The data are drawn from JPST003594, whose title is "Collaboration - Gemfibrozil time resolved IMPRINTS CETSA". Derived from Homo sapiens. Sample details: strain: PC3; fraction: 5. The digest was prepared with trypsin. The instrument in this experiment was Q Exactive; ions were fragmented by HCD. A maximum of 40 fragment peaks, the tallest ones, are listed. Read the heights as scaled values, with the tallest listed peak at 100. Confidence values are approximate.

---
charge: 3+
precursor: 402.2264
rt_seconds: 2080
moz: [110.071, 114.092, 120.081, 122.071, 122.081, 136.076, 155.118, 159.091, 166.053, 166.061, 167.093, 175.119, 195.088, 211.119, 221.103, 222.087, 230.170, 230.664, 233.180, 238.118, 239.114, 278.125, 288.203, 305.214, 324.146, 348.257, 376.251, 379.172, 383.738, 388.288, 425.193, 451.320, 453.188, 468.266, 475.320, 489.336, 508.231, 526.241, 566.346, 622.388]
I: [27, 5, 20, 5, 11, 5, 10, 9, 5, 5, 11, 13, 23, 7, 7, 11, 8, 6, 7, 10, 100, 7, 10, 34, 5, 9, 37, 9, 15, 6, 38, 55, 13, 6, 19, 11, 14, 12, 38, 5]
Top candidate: THWTLDK(+304.21)
Reliability: 0.99
PTMs: a TMTpro tag on K7 | Chemical formula: C49[13C]7H86N12[15N]2O15 | Calculated monoisotopic mass: 1203.6573 Da | Mass error: +0.1 ppm | Intensity explained: 53%
Identified fragments: [(239.114, "b2"), (451.320, "y1"), (566.346, "y2"), (425.193, "b3"), (305.214, "cleaved tag"), (110.071, "H immonium"), (508.231, "b4-H2O"), (526.241, "b4"), (159.091, "W immonium"), (221.103, "b2-H2O"), (211.119, "a2"), (324.146, "internal HW")]